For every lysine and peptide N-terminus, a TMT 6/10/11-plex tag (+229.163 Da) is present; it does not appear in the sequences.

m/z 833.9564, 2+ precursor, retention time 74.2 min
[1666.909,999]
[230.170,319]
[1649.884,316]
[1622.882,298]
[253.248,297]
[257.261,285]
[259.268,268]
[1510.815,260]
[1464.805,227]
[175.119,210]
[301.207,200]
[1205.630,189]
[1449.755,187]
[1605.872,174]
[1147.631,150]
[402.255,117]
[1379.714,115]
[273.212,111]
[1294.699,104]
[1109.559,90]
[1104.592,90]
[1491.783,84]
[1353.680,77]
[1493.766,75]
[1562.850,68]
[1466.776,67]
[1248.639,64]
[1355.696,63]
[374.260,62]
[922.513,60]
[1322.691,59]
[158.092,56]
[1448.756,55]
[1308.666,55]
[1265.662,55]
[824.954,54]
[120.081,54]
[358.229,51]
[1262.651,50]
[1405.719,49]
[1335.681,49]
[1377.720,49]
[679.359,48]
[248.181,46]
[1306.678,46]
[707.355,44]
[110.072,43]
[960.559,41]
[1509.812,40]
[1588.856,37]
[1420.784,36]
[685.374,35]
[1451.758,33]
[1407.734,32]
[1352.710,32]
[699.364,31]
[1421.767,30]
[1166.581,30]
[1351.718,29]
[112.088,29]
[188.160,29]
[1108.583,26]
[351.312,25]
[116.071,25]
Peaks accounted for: 112.088 is imm. R-NH3, 120.081 is imm. F, 158.092 is y1-NH3+, 175.119 is y1+, 230.170 is cleaved tag, 273.212 is a1+, 301.207 is b1+, 374.260 is a2+, 402.255 is b2+, 679.359 is a5+, 707.355 is b5+, 824.954 is prec-H2O++, 960.559 is y9+, 1104.592 is b9+, 1248.639 is y12-NH3+, 1265.662 is y12+, 1294.699 is a11+, 1322.691 is b11+, 1351.718 is a12+, 1352.710 is a12+ isotope, 1379.714 is b12+, 1666.909 is prec+
Leading candidate: ATPGEVLANAFGLR plus a sodium ion in place of a proton (+21.982 Da), site not determined
Est. probability: 90%
Next best: none

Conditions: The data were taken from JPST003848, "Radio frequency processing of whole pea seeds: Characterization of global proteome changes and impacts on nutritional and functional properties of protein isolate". In terms of species, the sample is from Lathyrus oleraceus subsp. oleraceus. Experimental condition: material: seed protein isolate. Proteolytic enzyme: trypsin. Instrument used: Q Exactive.